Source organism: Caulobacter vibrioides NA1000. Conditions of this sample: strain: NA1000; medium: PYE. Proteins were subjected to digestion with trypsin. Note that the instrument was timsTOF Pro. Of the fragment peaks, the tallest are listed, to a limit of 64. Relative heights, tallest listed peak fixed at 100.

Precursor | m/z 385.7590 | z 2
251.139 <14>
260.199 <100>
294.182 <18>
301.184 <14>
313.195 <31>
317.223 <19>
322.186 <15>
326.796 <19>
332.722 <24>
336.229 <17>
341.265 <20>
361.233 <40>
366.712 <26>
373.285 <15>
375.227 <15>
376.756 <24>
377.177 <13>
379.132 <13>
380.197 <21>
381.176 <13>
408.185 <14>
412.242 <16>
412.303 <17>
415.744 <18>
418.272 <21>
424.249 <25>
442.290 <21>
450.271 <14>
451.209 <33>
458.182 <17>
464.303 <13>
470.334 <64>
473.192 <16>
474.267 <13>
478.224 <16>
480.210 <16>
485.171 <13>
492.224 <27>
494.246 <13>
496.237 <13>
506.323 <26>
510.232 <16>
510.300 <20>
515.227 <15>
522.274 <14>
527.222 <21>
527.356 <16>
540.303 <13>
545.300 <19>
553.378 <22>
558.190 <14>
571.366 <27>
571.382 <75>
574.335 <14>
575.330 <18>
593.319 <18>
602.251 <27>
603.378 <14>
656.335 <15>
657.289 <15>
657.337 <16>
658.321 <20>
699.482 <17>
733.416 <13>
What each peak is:
| m/z | ion |
|---|---|
| 260.199 | y2 +LK |
| 373.285 | y3 +L |
| 470.334 | y4 +P |
| 571.382 | y5 +T |
| 699.482 | y6 +K |
| 301.184 | b3 +AKT |
| 553.378 | y5-18 |
| 376.756 | prec-18^2 |
Candidates, best first:
1. AKTPLLK (0.98)
Calculated mass: 769.5062 Da | Precursor error: -3.5 ppm | Share of listed intensity explained: 24% | Bond coverage: 5 of 6 | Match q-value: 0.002 | Protein match: DNA gyrase subunit B (gyrB, B8GXQ0) | Taxon: Caulobacter vibrioides | Measured neutral mass: 769.503 Da